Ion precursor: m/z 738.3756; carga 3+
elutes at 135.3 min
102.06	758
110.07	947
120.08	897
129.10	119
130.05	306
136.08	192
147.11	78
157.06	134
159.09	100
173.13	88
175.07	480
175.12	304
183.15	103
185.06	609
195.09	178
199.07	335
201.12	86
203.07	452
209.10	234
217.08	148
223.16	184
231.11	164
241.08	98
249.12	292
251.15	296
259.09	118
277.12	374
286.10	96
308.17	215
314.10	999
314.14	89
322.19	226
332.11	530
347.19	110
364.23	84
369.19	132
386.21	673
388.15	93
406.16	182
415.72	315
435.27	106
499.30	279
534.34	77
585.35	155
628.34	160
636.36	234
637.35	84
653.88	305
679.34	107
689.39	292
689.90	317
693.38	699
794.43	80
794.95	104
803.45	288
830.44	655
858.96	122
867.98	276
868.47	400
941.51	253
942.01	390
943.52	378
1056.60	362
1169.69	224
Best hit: DSEFEEVAHLLIHGHLPNR
ID confidence: high
Mods: none; Chemical formula: C98H149N29O30; Calculated monoisotopic mass: 2212.1025 Da; Mass error: +1.1 ppm; Share of listed intensity explained: 88%; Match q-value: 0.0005; Order taken from the database: D1-S2, E6-V7, P17-N18
Fragment assignments: 102.06 = E immonium; 110.07 = H immonium; 120.08 = F immonium; 175.07 = a2; 175.12 = y1; 185.06 = b2-H2O; 195.09 = internal HG; 199.07 = internal SE-H2O; 203.07 = b2; 209.10 = internal AH; 217.08 = internal SE; 223.16 = internal HL-CO; 241.08 = internal EE-H2O; 249.12 = internal EF-CO; 251.15 = internal HL; 259.09 = internal EE; 277.12 = internal EF; 308.17 = internal VAH; 314.10 = b3-H2O; 322.19 = internal AHL; 332.11 = b3; 347.19 = y6^2+; 364.23 = internal HLL; 369.19 = y3-NH3; 386.21 = y3; 388.15 = internal EFE-H2O; 406.16 = internal EFE; 415.72 = y7^2+; 435.27 = internal AHLL; 499.30 = y4; 585.35 = y10^2+; 636.36 = y5; 653.88 = y11^2+; 689.39 = y12^2+; 689.90 = y12^2+ isotope; 693.38 = y6; 803.45 = y14^2+; 830.44 = y7; 858.96 = y15-H2O^2+; 867.98 = y15^2+; 868.47 = y15^2+ isotope; 941.51 = y16^2+; 942.01 = y16^2+ isotope; 943.52 = y8; 1056.60 = y9; 1169.69 = y10

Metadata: Enzymatic digestion was performed using trypsin. Acquisition details: instrument Q Exactive, fragmentation HCD.